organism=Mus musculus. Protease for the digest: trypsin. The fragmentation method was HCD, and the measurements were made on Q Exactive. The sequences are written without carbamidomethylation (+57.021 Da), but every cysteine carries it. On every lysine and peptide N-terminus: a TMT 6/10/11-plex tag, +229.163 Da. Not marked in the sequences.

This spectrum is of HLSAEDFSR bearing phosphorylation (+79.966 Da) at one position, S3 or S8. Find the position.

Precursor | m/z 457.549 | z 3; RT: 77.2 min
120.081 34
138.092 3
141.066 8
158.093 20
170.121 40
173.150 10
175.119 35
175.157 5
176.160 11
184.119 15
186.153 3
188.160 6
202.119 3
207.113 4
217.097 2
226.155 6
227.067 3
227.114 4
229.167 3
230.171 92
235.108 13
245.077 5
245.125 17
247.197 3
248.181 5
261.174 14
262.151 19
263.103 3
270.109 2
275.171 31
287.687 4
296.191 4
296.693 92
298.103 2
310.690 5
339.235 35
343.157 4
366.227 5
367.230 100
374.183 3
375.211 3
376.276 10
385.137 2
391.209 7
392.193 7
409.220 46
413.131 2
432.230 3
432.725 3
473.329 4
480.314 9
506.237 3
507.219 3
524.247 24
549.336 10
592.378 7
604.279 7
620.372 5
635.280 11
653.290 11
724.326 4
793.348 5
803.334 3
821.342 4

A modification at S3 accounts for y2 at 262.151, y3 at 409.220 and y4 at 524.247, whereas one at S8 does not. The modification is located at S3, i.e. HLS(ph)AEDFSR.

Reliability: 99%
Assigned peaks:
ion	m/z
imm F	120.081
y1-NH3	158.093
y1	175.119
b1²⁺	184.119
internal FS-CO	207.113
internal FS-H2O	217.097
internal ED-H2O	227.067
whole tag	230.171
internal FS	235.108
internal ED	245.077
y2-NH3	245.125
y2	262.151
internal DF	263.103
b3-H3PO4²⁺	275.171
b4-H3PO4²⁺	310.690
a1	339.235
b1	367.230
b5-H3PO4²⁺	375.211
y3-H2O	391.209
y3-NH3	392.193
y3	409.220
b6-H3PO4²⁺	432.725
b2	480.314
y4-H2O	506.237
y4-NH3	507.219
y4	524.247
b3-H3PO4	549.336
b4-H3PO4	620.372
y5-H2O	635.280
y5	653.290
y6	724.326
y7-H3PO4	793.348